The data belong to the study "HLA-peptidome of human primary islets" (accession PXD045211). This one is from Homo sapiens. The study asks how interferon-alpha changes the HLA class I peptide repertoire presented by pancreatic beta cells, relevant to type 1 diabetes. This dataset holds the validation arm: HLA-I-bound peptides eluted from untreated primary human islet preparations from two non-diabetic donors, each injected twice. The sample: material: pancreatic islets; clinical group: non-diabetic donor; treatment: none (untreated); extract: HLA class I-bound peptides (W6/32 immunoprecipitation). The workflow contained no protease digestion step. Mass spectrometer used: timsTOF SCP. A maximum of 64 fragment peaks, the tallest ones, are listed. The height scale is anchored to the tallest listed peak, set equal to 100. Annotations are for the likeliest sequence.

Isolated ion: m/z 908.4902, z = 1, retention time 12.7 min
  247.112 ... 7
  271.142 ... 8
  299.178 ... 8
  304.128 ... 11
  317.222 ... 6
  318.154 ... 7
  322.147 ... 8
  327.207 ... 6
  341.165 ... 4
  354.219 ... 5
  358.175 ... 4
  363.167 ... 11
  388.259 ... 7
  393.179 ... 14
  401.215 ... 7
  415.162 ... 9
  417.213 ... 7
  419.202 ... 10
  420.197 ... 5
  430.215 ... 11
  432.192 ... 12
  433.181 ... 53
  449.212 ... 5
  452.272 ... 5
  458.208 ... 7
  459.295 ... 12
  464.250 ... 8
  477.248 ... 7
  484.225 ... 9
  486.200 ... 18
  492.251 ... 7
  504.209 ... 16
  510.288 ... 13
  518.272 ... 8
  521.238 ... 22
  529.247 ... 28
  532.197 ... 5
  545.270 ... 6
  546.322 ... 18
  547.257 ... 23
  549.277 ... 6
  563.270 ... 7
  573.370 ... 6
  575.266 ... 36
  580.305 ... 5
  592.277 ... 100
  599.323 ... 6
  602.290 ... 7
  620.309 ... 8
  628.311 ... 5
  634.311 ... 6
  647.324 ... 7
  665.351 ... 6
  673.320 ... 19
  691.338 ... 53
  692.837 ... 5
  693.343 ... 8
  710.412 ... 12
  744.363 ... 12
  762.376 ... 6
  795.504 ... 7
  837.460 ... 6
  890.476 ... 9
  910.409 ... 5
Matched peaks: 304.128 (int YSA-H2O) | 317.222 (y3) | 322.147 (int YSA) | 363.167 (b3) | 388.259 (y4) | 393.179 (int YSAA) | 432.192 (b4-H2O) | 433.181 (b4-NH3) | 459.295 (y5) | 504.209 (b5-NH3) | 521.238 (b5) | 546.322 (y6) | 575.266 (b6-NH3) | 592.277 (b6) | 673.320 (b7-H2O) | 691.338 (b7) | 744.363 (b8-H2O) | 762.376 (b8) | 837.460 (y8) | 890.476 (prec-H2O)
Ranking:
  AQYSAAVAK - high
Calculated mass: 907.4763 Da
Share of listed intensity explained: 55%
Protein: Inter-alpha-trypsin inhibitor heavy chain H4 (ITIH4, Q14624)
Location: 103-111
Organism: Homo sapiens
Observed mass: 907.483 Da